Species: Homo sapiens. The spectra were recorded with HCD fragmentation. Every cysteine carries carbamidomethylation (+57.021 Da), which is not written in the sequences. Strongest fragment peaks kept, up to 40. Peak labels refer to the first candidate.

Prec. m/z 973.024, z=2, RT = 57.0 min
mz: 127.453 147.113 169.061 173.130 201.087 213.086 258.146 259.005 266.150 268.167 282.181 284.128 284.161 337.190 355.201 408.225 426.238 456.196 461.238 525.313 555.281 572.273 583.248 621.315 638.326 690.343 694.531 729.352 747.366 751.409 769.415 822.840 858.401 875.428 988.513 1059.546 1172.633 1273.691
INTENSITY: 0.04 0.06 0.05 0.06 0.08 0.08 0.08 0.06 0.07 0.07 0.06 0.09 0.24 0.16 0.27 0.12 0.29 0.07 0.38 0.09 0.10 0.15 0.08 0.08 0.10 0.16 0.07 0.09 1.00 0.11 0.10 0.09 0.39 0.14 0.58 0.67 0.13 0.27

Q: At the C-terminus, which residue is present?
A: Lysine (K).

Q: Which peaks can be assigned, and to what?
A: y1 +K 147.113; y4 +GQE 461.238; y6 +TQ 690.343; y7 +G 747.366; y8 +Q 875.428; y9 +L 988.513; y10 +A 1059.546; y11 +L 1172.633; y12 +T 1273.691; y2-H2O 258.146; y5-NH3 572.273; y7-H2O 729.352; y8-NH3 858.401; b3-H2O 282.181; b6-H2O 525.313; int(AE) 201.087

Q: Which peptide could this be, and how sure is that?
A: VSLTAAETLALQGTQGQEK
ID confidence: near certain
Other contenders: none

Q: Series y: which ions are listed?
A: y1, y4, y6, y7, y8, y9, y10, y11 and y12.

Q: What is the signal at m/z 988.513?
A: mz=988.513; ion=y9; description=the last 9 residues (LQGTQGQEK), charge 1+

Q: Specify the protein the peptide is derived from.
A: Zinc finger protein 232 (ZNF232, Q9UNY5), residues 30 to 48.